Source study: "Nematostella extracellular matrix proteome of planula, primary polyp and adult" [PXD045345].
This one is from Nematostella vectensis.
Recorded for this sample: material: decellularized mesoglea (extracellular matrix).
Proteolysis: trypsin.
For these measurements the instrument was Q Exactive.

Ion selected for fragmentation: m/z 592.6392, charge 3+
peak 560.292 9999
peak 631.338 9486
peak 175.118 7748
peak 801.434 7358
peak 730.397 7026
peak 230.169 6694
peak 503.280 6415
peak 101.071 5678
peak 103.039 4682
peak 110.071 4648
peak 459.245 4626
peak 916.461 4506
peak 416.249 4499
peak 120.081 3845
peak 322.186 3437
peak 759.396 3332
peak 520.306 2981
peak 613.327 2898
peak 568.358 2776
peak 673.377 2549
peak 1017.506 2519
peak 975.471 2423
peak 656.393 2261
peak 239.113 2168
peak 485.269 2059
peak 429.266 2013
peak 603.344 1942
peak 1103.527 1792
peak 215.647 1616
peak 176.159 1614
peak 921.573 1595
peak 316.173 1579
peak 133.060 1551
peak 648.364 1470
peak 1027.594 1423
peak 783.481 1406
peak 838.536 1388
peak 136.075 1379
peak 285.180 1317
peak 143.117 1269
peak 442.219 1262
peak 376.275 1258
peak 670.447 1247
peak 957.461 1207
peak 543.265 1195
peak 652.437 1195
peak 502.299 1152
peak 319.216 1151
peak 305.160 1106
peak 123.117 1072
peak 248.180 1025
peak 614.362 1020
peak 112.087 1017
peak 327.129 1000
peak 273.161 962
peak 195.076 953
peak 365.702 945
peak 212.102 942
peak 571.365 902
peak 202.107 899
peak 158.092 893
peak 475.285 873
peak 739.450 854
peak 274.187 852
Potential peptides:
#1 (+229.16)-WSQQTDAGITHFR (very high)
Precursor error: +0.2 ppm | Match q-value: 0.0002 | Protein's organism: Nematostella vectensis | Order not shown by the fragments: none
Assignments:
mz,ion
560.292,y4
631.338,b3
175.118,y1
801.434,y7
730.397,y6
230.169,tag ion
503.280,b2
101.071,imm(Q)
110.071,imm(H)
459.245,y3
916.461,y8
416.249,b1
120.081,imm(F)
322.186,y2
759.396,b4
613.327,b3-18
673.377,y5
1017.506,y9
975.471,b6
239.113,TH internal
485.269,b2-18
603.344,a3
1103.527,b8
442.219,y3-17
957.461,b6-18
543.265,y4-17
305.160,y2-17
112.087,imm(R-17)
365.702,y6^2+
158.092,y1-17
475.285,a2